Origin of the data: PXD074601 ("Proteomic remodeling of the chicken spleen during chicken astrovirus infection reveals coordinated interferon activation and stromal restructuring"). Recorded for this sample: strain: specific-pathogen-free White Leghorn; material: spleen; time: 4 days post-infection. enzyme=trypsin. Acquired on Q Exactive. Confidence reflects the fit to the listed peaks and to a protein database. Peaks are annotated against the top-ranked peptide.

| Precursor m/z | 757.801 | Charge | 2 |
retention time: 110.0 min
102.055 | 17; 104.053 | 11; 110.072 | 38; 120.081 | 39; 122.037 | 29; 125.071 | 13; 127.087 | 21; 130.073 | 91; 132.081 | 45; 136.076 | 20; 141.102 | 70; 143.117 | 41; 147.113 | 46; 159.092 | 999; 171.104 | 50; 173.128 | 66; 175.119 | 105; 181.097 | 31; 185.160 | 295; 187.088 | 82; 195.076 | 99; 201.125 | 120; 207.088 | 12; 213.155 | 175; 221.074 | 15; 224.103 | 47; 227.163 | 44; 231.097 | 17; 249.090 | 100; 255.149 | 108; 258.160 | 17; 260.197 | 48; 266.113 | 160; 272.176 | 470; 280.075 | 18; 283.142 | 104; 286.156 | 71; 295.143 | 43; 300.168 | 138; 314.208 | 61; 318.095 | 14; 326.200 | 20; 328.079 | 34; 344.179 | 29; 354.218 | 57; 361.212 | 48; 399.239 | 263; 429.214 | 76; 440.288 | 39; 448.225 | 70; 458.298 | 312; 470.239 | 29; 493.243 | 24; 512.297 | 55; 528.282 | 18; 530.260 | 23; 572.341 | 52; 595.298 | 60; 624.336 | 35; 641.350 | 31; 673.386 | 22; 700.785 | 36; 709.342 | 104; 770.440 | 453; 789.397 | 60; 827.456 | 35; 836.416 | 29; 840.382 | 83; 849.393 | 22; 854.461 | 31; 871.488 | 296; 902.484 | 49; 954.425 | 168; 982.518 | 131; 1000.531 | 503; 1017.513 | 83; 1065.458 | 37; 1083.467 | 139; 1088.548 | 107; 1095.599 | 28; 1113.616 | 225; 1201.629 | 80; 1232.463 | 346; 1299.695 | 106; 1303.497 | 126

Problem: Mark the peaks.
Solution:
- E immonium, 102.06
- M immonium, 104.05
- F immonium, 120.08
- W immonium, 159.09
- y1, 175.12
- b2-NH3, 195.08
- b3-NH3, 266.11
- b3, 283.14
- internal-PAC(mmts), 318.10
- y3, 448.23
- y4, 595.30
- y11++, 700.79
- y5, 709.34
- y6, 840.38
- y7, 954.43
- y8-H2O, 1065.46
- y8, 1083.47
- y9, 1232.46
- y10, 1303.50

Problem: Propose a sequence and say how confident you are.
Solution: {"NPAC(mmts)ENMNFSWR": "confident, 99%"}

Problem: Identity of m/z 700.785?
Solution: The ion at m/z 700.785 is y11++, corresponding to the last 11 residues (PACENMNFSWR), charge 2+.

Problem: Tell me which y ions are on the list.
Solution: y1, y3, y4, y5, y6, y7, y8, y9, y10 and y11.

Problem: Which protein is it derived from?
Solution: RNA-binding protein FUS (Q6J4Y8), residues 396 to 407.